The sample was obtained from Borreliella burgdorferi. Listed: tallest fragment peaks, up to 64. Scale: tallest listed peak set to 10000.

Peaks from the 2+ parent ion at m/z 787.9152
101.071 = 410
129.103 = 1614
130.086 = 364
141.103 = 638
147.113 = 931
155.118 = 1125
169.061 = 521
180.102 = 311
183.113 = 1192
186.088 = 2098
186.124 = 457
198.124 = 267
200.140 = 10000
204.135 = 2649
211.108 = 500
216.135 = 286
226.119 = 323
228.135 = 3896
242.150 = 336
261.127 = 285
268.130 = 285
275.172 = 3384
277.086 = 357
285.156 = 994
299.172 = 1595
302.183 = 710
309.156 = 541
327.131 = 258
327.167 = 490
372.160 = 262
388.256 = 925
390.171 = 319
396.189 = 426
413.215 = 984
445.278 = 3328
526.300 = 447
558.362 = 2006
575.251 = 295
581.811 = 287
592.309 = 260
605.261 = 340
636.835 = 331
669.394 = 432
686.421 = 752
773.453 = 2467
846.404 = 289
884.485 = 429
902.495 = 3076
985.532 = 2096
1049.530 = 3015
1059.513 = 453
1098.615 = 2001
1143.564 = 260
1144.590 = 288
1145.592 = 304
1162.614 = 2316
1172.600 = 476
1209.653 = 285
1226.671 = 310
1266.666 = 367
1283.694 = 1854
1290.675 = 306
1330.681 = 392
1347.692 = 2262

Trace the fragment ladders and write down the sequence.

For the precursor at m/z 787.9152 in charge state 2+, the neutral mass is 1573.816 Da.

From the C-terminus, the y series, with water plus one proton (19.018) as its origin:
y1 147.113: +128.095 = K
y2 204.135: +57.022 = G
y3 275.172: +71.037 = A
y4 388.256: +113.084 = L/I
y5 445.278: +57.022 = G
y6 558.362: +113.084 = L/I
y7 686.421: +128.059 = Q
y8 773.453: +87.032 = S
y9 902.495: +129.042 = E
y10 1049.530: +147.035 = M(+15.99)
y11 1162.614: +113.084 = L/I
y12 1290.675: +128.061 = Q
y13 1347.692: +57.017 = G
What remains between the final y ion and the whole peptide (MH+)? 227.13 = a gap that could be A + R, or L/I + N, or Q + V

b ladder from the N-terminus, baseline proton = 1.007:
b2 228.135: +227.128 = a gap that could be A + R, or L/I + N, or Q + V
b3 285.156: +57.021 = G
b4 413.215: +128.059 = Q
b5 526.300: +113.085 = L/I

So far the sequence reads [227.128]GQLM[+15.9949]ESQLGLAGK, with masses in place of the unread parts. Leu and Ile weigh the same, so both are written L.

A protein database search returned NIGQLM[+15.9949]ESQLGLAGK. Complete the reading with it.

- NI: calculated 227.127, observed 227.128
The peptide's calculated mass is 1573.813 Da.

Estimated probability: 99%
Fragment ions: 101.071 imm Q; 129.103 y1-H2O; 130.086 y1-NH3; 147.113 y1; 186.088 internal-GQ; 186.124 y2-H2O; 200.140 a2; 204.135 y2; 211.108 b2-NH3; 228.135 b2; 242.150 internal-QL; 261.127 internal-LM[+15.9949]; 268.130 b3-NH3; 275.172 y3; 277.086 internal-M[+15.9949]E; 285.156 b3; 299.172 internal-IGQ; 372.160 internal-LM[+15.9949]E-H2O; 388.256 y4; 390.171 internal-LM[+15.9949]E; 396.189 b4-NH3; 413.215 b4; 445.278 y5; 526.300 b5; 558.362 y6; 581.811 y11++; 636.835 y12-H2O++; 669.394 y7-NH3; 686.421 y7; 773.453 y8; 884.485 y9-H2O; 902.495 y9; 985.532 y10-CH4SO; 1049.530 y10; 1098.615 y11-CH4SO; 1145.592 y11-NH3; 1162.614 y11; 1226.671 y12-CH4SO; 1283.694 y13-CH4SO; 1290.675 y12; 1330.681 y13-NH3; 1347.692 y13